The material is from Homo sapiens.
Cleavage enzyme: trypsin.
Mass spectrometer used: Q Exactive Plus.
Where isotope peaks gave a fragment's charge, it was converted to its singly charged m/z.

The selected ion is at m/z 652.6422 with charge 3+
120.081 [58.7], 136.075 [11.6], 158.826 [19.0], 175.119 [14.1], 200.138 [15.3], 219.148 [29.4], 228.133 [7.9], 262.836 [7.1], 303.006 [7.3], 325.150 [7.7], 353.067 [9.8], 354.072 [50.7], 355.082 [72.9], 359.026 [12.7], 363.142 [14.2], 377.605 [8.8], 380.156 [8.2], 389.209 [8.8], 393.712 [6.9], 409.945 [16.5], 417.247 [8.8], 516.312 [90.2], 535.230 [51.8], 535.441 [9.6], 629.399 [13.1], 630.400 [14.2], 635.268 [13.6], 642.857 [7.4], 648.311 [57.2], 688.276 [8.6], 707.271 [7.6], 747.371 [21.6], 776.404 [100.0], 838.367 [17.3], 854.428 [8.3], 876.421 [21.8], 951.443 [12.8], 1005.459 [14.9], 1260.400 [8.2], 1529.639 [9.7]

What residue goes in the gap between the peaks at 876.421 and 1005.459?
The observed gap, 129.038, agrees with the residue mass of glutamate (E), 129.043.

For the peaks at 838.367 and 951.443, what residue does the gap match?
The separation is 113.076, consistent with leucine or isoleucine (L/I) at residue mass 113.084.

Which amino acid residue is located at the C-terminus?
R (arginine).

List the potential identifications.
#1 QHDTQDLLEEVLC(+57.02)AER - firm

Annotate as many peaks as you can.
175.119: y1
363.142: b6^2
535.230: y4
648.311: y5
707.271: b6-18
747.371: y6
838.367: b7
876.421: y7
951.443: b8
1005.459: y8

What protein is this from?
Isoform 2 of Trafficking kinesin-binding protein 1 (TRAK1, Q9UPV9-2), residues 28 to 43.

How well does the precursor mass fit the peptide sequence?
The calculated value is m/z 652.6424, and the resulting error is -0.3 ppm.